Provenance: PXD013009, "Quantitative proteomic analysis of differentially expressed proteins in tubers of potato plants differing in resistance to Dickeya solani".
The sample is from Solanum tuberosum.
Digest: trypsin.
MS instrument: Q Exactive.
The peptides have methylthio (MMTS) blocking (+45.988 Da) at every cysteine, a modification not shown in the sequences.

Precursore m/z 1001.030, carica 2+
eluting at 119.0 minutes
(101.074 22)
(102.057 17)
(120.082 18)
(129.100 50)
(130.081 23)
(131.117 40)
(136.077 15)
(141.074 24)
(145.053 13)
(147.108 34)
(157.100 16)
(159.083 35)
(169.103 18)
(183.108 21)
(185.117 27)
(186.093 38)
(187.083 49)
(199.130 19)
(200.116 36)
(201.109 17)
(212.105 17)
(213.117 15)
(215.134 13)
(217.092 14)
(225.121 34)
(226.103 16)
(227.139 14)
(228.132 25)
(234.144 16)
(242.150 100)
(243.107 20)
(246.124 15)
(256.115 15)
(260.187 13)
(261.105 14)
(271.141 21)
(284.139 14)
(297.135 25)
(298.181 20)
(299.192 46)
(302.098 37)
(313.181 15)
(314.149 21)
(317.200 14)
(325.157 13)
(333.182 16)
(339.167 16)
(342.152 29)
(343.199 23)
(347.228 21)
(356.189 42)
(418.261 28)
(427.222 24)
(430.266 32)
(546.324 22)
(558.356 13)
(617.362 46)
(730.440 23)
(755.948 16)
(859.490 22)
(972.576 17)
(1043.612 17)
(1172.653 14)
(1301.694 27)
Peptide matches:
#1 LQNASSVEEALEIAQASLK: very high
Molecular formula: C85H145N23O32; Calculated mass: 2000.0426 Da; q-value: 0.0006; Source protein: monodehydroascorbate reductase (NADH) (KY290_035469, A0ABQ7U7V3); Stretches of unproven order: L1-Q2, S5-V7, S17-K19
Fragment matches: [(225.121, "b2-NH3"), (242.150, "b2"), (271.141, "internal AQA"), (339.167, "b3-NH3"), (347.228, "y3"), (356.189, "b3"), (418.261, "y4"), (427.222, "b4"), (546.324, "y5"), (617.362, "y6"), (730.440, "y7"), (859.490, "y8"), (972.576, "y9"), (1043.612, "y10"), (1172.653, "y11"), (1301.694, "y12")]